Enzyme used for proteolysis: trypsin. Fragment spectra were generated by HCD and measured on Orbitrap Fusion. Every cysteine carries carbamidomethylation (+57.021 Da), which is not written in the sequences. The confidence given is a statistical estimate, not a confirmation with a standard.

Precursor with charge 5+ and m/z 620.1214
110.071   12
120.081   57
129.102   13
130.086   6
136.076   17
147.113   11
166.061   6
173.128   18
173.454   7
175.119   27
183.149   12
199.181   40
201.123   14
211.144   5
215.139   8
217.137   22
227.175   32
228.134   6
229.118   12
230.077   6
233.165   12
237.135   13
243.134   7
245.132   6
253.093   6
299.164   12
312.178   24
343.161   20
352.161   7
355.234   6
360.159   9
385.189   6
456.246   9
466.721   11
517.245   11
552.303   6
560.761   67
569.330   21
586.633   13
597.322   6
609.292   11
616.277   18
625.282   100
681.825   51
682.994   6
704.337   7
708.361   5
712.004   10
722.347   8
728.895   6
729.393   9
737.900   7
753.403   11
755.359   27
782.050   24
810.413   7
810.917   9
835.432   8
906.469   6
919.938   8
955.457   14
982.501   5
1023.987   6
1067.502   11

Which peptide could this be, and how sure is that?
{"LLLNDLAPISHADTLFIESTYGDREHR": "near certain"}

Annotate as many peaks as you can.
ion	m/z
y10^2	625.28
y9^2	560.76
immonium F	120.08
y11^2	681.83
a2	199.18
b2	227.18
y12^2	755.36
y1	175.12
y20^3	782.05
y2	312.18
b5	569.33
internal-LND	343.16
internal-IS-CO	173.13
y10-H2O^2	616.28
immonium Y	136.08
y16^2	955.46
internal-IS	201.12
immonium H	110.07
y4^2	299.16
internal-DL	229.12
internal-PI-CO	183.15
y18^2	1067.50
y8^2	517.25
y7^2	466.72
y18^3	712.00
b14-NH3^2	729.39
internal-LLND	456.25
internal-TL	215.14
y15^2	919.94
b14^2	737.90
internal-IE	243.13
b14-H2O^2	728.90
internal-LN	228.13
y17^2	1023.99
y6^2	385.19
b5-NH3	552.30
y17^3	682.99
y4	597.32
internal-ND	230.08
internal-PI	211.14

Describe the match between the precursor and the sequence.
The error is +1.0 ppm relative to the theoretical m/z of 620.1208.